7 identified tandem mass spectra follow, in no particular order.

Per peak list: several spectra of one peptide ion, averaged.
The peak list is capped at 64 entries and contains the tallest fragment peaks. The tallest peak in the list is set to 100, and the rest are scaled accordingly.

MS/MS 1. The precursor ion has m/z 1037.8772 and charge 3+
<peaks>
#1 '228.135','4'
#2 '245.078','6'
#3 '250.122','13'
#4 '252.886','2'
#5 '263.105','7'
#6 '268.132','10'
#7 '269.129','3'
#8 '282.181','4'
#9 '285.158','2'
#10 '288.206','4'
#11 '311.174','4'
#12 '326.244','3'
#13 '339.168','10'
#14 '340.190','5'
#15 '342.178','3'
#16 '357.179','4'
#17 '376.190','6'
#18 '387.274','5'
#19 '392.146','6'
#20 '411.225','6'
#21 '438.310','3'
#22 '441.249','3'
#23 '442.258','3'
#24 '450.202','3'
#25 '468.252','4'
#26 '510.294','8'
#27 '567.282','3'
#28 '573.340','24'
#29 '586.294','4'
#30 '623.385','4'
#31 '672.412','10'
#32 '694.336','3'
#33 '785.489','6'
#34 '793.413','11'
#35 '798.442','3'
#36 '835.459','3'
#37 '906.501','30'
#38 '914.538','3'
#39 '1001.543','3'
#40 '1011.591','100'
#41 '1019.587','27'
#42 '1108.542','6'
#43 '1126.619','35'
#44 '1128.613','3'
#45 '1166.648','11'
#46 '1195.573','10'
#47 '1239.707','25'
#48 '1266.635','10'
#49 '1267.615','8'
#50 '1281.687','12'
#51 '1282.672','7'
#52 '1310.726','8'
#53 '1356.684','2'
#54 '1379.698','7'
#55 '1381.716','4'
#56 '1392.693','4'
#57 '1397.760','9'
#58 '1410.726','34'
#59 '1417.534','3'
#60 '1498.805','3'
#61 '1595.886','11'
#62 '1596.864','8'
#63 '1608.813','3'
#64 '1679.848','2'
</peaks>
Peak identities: {"int. DE": 245.078, "int. FD": 263.105, "y(2)": 288.206, "int. VLL": 326.244, "int. PEL": 340.190, "int. PTSA": 357.179, "int. LFD": 376.190, "y(3)": 387.274, "int. FDE": 392.146, "b(5)-CH4SO": 510.294, "y(5)": 573.340, "y(6)": 672.412, "y(7)": 785.489, "y(15)++": 798.442, "b(8)-CH4SO": 835.459, "y(8)": 914.538, "y(9)": 1011.591, "y(10)": 1126.619, "y(11)": 1239.707, "y(12)": 1310.726, "y(13)": 1397.760, "y(14)": 1498.805, "y(15)": 1595.886, "y(15) isotope": 1596.864}
Potential peptides:
- ALA(me3)M(ox)EPEVLLFDEPTSALDPELVGEVLR	0.90
Modified residues: trimethylation on A3 and oxidation on M4
Residues whose order the peaks leave open: A1-E13, G24-E25, L27-R28

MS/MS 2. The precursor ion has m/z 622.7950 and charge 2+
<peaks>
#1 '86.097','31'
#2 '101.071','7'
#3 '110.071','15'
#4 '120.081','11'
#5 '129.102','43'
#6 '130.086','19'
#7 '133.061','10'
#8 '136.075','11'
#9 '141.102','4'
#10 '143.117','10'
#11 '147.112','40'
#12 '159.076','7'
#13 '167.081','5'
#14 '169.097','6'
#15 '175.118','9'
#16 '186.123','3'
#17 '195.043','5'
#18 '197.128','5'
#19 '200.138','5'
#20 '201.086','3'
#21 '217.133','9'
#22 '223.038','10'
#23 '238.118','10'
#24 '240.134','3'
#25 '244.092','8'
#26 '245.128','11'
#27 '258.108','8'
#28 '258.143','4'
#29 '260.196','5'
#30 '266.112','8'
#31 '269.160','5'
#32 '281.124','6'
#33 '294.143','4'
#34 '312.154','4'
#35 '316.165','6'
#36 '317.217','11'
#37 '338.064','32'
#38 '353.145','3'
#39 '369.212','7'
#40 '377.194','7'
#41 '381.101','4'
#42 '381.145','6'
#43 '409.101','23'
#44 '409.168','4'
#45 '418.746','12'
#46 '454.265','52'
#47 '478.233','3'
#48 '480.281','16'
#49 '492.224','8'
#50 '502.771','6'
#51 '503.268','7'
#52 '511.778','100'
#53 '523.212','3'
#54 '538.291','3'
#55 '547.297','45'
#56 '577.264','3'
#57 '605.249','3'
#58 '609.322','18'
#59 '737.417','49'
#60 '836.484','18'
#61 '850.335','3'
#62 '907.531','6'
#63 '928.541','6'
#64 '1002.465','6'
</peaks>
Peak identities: {"L/I immonium": 86.097, "y(1)-H2O": 129.102, "y(1)-NH3": 130.086, "Y immonium": 136.075, "y(1)": 147.112, "a(2)": 195.043, "b(2)": 223.038, "int. KE-H2O": 240.134, "int. ADA": 258.108, "int. KE": 258.143, "y(2)": 260.196, "y(3)": 317.217, "b(3)": 338.064, "y(6)++": 369.212, "a(4)": 381.101, "b(4)": 409.101, "y(7)++": 418.746, "y(8)++": 454.265, "int. KEYG": 478.233, "y(4)": 480.281, "y(9)-H2O++": 502.771, "y(9)-NH3++": 503.268, "y(9)++": 511.778, "y(10)-H2O++": 538.291, "y(10)++": 547.297, "y(5)": 609.322, "y(6)": 737.417, "y(7)": 836.484}
Potential peptides:
- C(triox)ADAVKEYGIK	0.99
Modified residues: trioxidation on C1
Residues whose order the peaks leave open: none

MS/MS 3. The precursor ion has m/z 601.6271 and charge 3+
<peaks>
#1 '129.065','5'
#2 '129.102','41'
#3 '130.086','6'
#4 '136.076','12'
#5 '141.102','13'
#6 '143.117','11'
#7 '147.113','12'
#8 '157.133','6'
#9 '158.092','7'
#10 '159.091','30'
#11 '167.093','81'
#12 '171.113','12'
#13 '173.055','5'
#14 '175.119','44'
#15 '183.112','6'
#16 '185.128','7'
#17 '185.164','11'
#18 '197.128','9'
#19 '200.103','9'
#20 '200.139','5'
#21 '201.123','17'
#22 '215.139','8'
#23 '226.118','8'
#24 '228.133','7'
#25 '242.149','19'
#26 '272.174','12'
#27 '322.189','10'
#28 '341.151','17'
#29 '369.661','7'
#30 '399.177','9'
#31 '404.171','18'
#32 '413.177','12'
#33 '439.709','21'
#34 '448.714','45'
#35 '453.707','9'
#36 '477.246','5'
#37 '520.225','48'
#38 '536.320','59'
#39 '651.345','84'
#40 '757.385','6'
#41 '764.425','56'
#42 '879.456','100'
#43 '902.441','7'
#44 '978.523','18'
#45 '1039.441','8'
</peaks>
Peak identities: {"y(1)-NH3": 158.092, "int. DG": 173.055, "y(1)": 175.119, "int. TL-H2O": 197.128, "int. TL": 215.139, "y(2)": 322.189, "b(5)++": 341.151, "b(6)++": 369.661, "b(7)-H2O++": 404.171, "b(7)++": 413.177, "b(8)-H2O++": 453.707, "b(9)++": 520.225, "y(4)": 536.320, "y(5)": 651.345, "y(6)": 764.425, "y(7)": 879.456, "y(8)": 978.523, "b(9)": 1039.441}
Potential peptides:
- (cm)-HQNKDGSVDIDTLFR	0.99
Modified residues: carboxymethylation on the N-terminus
Residues whose order the peaks leave open: H1-D5, T12-L13

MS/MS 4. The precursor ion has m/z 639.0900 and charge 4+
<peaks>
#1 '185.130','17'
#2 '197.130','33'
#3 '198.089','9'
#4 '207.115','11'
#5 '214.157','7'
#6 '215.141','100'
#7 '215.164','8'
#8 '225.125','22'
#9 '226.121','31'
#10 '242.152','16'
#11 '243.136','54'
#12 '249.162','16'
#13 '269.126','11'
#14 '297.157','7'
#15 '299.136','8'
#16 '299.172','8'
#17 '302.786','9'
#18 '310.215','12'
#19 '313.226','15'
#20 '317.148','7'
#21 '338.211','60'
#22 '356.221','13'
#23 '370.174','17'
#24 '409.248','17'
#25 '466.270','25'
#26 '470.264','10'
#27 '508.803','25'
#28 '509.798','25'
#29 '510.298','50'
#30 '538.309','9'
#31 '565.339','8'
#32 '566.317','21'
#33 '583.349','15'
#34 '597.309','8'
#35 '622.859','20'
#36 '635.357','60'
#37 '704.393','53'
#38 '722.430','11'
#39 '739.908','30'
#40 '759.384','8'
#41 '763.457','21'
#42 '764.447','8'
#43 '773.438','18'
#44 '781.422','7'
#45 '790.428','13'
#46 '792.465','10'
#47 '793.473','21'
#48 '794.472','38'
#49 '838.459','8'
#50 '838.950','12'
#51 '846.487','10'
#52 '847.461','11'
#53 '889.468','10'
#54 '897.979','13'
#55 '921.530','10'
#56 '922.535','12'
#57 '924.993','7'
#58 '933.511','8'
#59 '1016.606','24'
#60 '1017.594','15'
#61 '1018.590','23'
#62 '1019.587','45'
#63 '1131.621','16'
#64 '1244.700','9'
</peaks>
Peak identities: {"a(2)": 215.141, "b(2)-H2O": 225.125, "int. LAG": 242.152, "b(2)": 243.136, "int. TNT-H2O": 299.136, "int. AGVA": 299.172, "int. TNT": 317.148, "b(3)-H2O": 338.211, "b(3)": 356.221, "b(4)-H2O": 409.248, "b(5)-H2O": 466.270, "y(4)": 538.309, "b(6)-H2O": 565.339, "b(6)": 583.349, "y(5)": 635.357, "y(6)": 763.457, "y(7)-H2O": 933.511}
Potential peptides:
- ELLAGVATNTAYLDGLM(cam)KPYLSR	0.85
Modified residues: carbamidomethylation on M17
Residues whose order the peaks leave open: E1-L2, A4-V6, A7-M17, Y20-R23

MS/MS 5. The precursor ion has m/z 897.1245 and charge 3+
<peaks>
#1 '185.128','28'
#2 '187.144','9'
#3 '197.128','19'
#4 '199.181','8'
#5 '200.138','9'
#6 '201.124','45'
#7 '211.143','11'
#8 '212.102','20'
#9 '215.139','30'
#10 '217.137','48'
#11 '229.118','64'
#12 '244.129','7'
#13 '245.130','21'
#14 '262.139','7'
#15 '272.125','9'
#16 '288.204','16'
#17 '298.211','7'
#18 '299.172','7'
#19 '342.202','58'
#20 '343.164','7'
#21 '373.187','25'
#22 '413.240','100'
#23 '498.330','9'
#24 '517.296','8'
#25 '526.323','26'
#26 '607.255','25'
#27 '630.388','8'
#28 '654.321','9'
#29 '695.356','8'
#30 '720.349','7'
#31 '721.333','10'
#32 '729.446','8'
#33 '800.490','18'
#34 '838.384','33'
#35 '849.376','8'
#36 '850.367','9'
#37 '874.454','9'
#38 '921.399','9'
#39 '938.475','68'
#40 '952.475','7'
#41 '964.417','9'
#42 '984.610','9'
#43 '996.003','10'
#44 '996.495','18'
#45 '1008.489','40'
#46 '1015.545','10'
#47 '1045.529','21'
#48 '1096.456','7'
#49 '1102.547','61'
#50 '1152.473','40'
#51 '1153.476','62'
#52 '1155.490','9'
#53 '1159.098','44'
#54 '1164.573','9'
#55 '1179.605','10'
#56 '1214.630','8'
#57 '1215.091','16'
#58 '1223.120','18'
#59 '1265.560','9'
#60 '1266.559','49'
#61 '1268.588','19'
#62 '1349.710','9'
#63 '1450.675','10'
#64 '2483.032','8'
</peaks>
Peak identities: {"a(2)": 217.137, "b(2)": 245.130, "b(3)": 373.187, "y(7)": 838.384, "y(17)++": 938.475, "y(18)++": 996.003, "y(18)++ isotope": 996.495, "y(9)": 1008.489, "y(19)++": 1045.529, "y(20)++": 1102.547, "y(21)++": 1159.098, "y(11)": 1164.573, "b(10)-NH3": 1179.605, "y(22)-NH3++": 1214.630, "y(22)++": 1223.120}
Potential peptides:
- MLQLNVDERPLICGVGLGGYWAER	0.90
Modified residues: none
Residues whose order the peaks leave open: M1-L2, E8-C13, G14-V15, G16-L17, G18-R24

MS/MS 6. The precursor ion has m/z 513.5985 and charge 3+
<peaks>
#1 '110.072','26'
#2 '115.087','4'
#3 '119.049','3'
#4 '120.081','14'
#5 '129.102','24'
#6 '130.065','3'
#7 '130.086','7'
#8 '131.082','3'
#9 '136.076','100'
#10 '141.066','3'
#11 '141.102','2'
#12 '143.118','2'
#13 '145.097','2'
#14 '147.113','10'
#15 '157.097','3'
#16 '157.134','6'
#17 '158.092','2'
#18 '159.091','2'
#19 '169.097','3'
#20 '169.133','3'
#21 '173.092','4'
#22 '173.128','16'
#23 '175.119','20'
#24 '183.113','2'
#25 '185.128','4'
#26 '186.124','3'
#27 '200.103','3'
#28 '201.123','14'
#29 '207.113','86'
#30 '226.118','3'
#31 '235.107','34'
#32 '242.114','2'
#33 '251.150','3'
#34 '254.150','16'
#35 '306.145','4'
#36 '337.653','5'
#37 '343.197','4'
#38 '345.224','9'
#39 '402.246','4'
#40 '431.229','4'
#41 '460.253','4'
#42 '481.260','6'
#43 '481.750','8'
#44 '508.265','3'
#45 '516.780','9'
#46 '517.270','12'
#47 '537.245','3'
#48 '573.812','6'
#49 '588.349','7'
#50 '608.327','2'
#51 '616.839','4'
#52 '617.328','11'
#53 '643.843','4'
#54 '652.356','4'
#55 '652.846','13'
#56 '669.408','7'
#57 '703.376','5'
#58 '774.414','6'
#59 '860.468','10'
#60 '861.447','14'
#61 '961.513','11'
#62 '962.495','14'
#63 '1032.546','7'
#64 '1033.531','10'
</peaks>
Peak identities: {"Y immonium": 136.076, "int. AT-CO": 145.097, "int. LA-CO": 157.134, "y(1)-NH3": 158.092, "int. AT": 173.092, "int. SL-CO": 173.128, "y(1)": 175.119, "int. SL-H2O": 183.113, "int. LA": 185.128, "int. SL": 201.123, "a(2)": 207.113, "b(2)": 235.107, "b(3)": 306.145, "int. ASLA": 343.197, "y(3)": 345.224, "y(4)": 402.246, "y(8)++": 431.229, "y(9)++": 481.750, "y(10)-H2O++": 508.265, "y(10)++": 517.270, "y(11)++": 573.812, "y(5)": 588.349, "y(12)-H2O++": 608.327, "y(12)++": 617.328, "y(13)-H2O++": 643.843, "y(13)++": 652.846, "y(6)": 703.376, "y(7)": 774.414, "y(8)": 861.447, "y(9)": 962.495, "y(10)": 1033.531}
Potential peptides:
- AYASLATSADK(cm)GAVR	0.99
Modified residues: carboxymethylation on K11
Residues whose order the peaks leave open: A1-Y2, A13-V14

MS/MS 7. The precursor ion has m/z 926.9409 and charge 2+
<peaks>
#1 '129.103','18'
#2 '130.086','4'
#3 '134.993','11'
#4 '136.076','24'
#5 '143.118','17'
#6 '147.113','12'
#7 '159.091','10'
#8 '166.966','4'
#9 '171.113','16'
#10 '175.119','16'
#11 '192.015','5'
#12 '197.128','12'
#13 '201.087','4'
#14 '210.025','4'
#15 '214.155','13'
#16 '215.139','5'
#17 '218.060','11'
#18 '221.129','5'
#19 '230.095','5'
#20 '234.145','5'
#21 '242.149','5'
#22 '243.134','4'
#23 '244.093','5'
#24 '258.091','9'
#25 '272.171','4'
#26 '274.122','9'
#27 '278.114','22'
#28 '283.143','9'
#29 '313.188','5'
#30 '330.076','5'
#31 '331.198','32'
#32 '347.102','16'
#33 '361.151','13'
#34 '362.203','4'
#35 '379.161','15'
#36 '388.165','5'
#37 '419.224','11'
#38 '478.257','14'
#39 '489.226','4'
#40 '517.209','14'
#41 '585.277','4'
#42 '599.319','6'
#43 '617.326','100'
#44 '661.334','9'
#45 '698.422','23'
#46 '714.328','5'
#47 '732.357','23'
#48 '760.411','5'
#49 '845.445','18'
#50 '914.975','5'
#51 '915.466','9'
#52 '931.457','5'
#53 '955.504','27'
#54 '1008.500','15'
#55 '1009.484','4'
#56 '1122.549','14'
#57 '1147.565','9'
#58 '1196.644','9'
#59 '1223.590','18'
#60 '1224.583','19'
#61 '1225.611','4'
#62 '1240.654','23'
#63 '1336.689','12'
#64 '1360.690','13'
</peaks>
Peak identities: {"y(1)-H2O": 129.103, "y(1)-NH3": 130.086, "Y immonium": 136.076, "a(2)": 143.118, "y(1)": 147.113, "b(2)": 171.113, "int. LT-H2O": 197.128, "int. LT": 215.139, "int. CN": 218.060, "int. EL": 243.134, "int. NE": 244.093, "b(3)": 274.122, "int. NY": 278.114, "int. CNE": 347.102, "int. TNY-H2O": 361.151, "y(3)": 362.203, "int. TNY": 379.161, "b(4)": 388.165, "y(4)": 419.224, "b(5)": 517.209, "y(6)-H2O": 599.319, "y(6)": 617.326, "y(7)": 732.357, "y(8)": 845.445, "y(9)": 1008.500, "y(10)": 1122.549, "y(11)": 1223.590, "y(11) isotope": 1224.583}
Potential peptides:
- AVCNELTNYLDPTGSQK	0.99
Modified residues: none
Residues whose order the peaks leave open: A1-V2, P12-T13, S15-Q16

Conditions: Species sampled: Escherichia coli. Fragmentation by HCD.